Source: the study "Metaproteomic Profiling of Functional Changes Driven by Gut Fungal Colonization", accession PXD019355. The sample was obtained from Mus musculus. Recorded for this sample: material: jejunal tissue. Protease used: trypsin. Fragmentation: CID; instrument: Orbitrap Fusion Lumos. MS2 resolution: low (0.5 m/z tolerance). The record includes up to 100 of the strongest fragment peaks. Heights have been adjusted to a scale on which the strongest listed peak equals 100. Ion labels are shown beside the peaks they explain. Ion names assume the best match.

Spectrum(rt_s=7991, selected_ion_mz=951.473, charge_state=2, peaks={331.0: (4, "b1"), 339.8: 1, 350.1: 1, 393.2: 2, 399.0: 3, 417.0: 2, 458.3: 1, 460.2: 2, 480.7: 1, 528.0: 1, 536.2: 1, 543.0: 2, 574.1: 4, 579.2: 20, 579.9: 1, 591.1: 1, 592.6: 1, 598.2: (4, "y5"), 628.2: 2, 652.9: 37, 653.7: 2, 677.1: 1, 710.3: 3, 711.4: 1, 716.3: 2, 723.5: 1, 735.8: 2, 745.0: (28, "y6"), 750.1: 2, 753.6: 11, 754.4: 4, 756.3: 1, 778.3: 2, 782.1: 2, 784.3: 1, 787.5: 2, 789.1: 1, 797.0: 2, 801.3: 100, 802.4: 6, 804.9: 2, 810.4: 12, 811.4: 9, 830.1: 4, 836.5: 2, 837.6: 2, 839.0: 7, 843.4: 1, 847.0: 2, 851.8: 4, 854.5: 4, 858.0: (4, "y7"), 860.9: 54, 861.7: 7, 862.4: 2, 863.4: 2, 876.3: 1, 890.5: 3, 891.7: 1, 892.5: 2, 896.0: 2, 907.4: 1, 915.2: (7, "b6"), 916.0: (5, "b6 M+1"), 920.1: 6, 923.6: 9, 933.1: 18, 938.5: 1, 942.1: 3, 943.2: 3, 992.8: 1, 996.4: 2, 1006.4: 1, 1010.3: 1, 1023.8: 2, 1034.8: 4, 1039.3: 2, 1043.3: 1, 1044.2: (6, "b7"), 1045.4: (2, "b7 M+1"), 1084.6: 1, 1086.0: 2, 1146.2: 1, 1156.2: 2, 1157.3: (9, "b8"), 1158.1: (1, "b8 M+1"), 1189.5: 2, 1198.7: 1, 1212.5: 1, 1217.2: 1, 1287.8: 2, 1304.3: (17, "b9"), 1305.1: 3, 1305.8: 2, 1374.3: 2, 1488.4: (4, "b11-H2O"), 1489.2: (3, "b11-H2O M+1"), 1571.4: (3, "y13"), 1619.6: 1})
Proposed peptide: (tmt)-TPDQIMELFDSITY (confidence 90%)
Mods: a TMT 6/10/11-plex tag on the N-terminus
Molecular formula: C83[13C]4H133N16[15N]O28S
Monoisotopic mass: 1900.9331 Da
Intensity explained: 19%
From protein: Aminopeptidase N (Anpep, P97449)
Residues: 463-476
Taxon: Mus musculus
Cleavage: one end was not made by the enzyme
Residues whose order the peaks leave open: P2-M6, D10-Y14